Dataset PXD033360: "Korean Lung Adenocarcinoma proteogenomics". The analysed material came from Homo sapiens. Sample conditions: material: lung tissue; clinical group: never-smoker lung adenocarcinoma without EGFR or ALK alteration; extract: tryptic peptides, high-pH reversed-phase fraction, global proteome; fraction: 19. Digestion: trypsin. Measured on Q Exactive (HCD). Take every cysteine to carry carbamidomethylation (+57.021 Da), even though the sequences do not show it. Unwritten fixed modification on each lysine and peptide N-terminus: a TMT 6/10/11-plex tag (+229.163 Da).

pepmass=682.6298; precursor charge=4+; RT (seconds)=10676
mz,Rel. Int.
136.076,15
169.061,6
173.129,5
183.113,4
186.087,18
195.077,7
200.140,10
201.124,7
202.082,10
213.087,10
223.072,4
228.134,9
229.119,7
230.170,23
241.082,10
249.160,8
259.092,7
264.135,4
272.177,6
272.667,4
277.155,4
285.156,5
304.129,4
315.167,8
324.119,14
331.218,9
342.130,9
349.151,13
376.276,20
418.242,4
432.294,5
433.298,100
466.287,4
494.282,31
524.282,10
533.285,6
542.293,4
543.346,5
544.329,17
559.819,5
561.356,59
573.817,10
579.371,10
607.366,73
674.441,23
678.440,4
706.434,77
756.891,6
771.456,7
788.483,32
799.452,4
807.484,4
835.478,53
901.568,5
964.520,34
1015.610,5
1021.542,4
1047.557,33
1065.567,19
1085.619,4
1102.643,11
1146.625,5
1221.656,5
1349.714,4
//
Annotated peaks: y1 +K (376.276), y2 +G (433.298), y3 +Q (561.356), y4 +L (674.441), y5 +N (788.483), y6 +I (901.568), y7 +N (1015.610), y8 +S (1102.643), b1 +T (331.218), b2 +Y (494.282), b3 +I (607.366), b4 +V (706.434), b5 +E (835.478), b6 +E (964.520), b7 +T (1065.567), b9 +VG (1221.656), b10 +Q (1349.714), y3-H2O (543.346), y3-NH3 (544.329), y3-NH3++ (272.667), y5-NH3 (771.456), y8-NH3 (1085.619), b7-H2O (1047.557), b8-H2O (1146.625), a2 (466.287), a3 (579.371), a4 (678.440), a5 (807.484), internal-TV-CO (173.129), internal-TV-H2O (183.113), internal-GQ (186.087), internal-NI-CO (200.140), internal-TV (201.124), internal-SN (202.082), internal-NI (228.134), internal-VE (229.119), internal-EE-H2O (241.082), internal-YI-CO (249.160), internal-EE (259.092), internal-YI (277.155), internal-VGQ (285.156), internal-LSN (315.167), internal-GQY (349.151), imm(Y) (136.076), cleaved tag (230.170)
Interpretation: TYIVEETVGQYLSNINLQGK (prob. 99%)
Mods: only the fixed ones; Chemical formula: C117[13C]8H201N27[15N]2O38; Calculated monoisotopic mass: 2726.4896 Da; Matched intensity: 87%; Bond coverage: 17 of 19; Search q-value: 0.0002; Neutral mass: 2726.490 Da; Order not shown by the fragments: V8-G9, Y11-L12